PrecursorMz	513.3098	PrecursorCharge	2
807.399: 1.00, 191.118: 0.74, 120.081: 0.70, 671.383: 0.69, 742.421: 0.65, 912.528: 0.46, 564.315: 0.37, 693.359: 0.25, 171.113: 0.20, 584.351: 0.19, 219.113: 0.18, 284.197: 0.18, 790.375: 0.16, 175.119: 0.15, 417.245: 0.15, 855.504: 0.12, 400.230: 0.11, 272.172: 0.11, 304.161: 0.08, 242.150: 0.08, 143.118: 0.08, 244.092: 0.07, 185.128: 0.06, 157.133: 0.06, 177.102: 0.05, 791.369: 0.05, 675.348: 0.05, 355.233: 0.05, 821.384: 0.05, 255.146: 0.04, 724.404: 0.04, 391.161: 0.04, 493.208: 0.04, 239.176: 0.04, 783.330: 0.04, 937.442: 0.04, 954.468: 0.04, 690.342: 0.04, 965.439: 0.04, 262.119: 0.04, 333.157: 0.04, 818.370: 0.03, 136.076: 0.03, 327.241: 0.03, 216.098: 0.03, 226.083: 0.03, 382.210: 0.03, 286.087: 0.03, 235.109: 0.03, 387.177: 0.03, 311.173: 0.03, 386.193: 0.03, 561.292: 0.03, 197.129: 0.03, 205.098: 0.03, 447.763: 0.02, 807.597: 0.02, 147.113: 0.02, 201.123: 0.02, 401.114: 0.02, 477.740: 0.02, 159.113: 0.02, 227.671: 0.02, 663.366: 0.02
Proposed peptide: IGLASALQPR, very high
Molecular formula: C45H80N14O13; Calculated mass: 1024.6029 Da; Precursor error: +2.1 ppm; Explained intensity: 39%; From protein: Mucin-4 (MUC4, Q99102)
Ion assignments:
m/z 175.119: y1
m/z 272.172: y2
m/z 400.230: y3
m/z 584.351: y5
m/z 671.383: y6
m/z 742.421: y7
m/z 855.504: y8
m/z 912.528: y9
m/z 171.113: b2
m/z 284.197: b3
m/z 355.233: b4
m/z 255.146: y2-NH3
m/z 724.404: y7-H2O
m/z 447.763: y9-H2O^2+
m/z 143.118: a2
m/z 327.241: a4
m/z 242.150: int. GLA
Apparently also in the isolation window: AFNEFLER (2+), giving b2 219.113, y2 304.161, b3 333.157, y3 417.245, y4 564.315, y5 693.359, y6 807.399, y7 954.468

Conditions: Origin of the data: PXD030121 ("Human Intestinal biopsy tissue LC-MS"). Species: Homo sapiens. The sample: material: colon biopsy tissue; clinical group: severe ulcerative colitis; treatment: none (no infliximab history). The digesting enzyme was trypsin. Spectra were acquired by HCD fragmentation; the instrument was Orbitrap Exploris 480.